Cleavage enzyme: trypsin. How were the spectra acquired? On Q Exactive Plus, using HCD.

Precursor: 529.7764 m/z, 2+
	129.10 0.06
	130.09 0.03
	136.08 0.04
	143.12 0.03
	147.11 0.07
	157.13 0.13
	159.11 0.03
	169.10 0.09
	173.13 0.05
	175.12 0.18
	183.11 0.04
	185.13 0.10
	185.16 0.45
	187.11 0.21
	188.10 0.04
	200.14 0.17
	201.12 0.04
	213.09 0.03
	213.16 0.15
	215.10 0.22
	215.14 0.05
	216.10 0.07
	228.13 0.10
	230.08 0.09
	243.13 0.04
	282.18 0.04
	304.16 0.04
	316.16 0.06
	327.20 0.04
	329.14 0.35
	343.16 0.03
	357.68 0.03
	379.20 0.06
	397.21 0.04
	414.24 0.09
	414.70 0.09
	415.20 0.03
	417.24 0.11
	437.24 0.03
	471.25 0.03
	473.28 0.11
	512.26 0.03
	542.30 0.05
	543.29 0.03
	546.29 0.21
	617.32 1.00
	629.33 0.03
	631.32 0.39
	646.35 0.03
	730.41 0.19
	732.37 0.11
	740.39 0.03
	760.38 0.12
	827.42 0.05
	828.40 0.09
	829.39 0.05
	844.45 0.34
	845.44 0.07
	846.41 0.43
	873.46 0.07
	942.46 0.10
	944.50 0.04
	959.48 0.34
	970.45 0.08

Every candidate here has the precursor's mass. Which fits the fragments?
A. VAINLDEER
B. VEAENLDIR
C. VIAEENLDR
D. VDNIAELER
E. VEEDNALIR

D, VDNIAELER. Count the b and y ions that match: 3 for A, 2 for B, 4 for C, 10 for D and 2 for E.

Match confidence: 0.99
Fragment annotation:
m/z 175.12: y1
m/z 304.16: y2
m/z 417.24: y3
m/z 546.29: y4
m/z 617.32: y5
m/z 730.41: y6
m/z 844.45: y7
m/z 959.48: y8
m/z 215.10: b2
m/z 329.14: b3
m/z 827.42: y7-NH3
m/z 942.46: y8-NH3
m/z 187.11: a2
m/z 157.13: internal-IA-CO
m/z 185.13: internal-IA
m/z 200.14: internal-NI-CO
m/z 215.14: internal-EL-CO
m/z 228.13: internal-NI
m/z 230.08: internal-DN
m/z 243.13: internal-EL
m/z 343.16: internal-DNI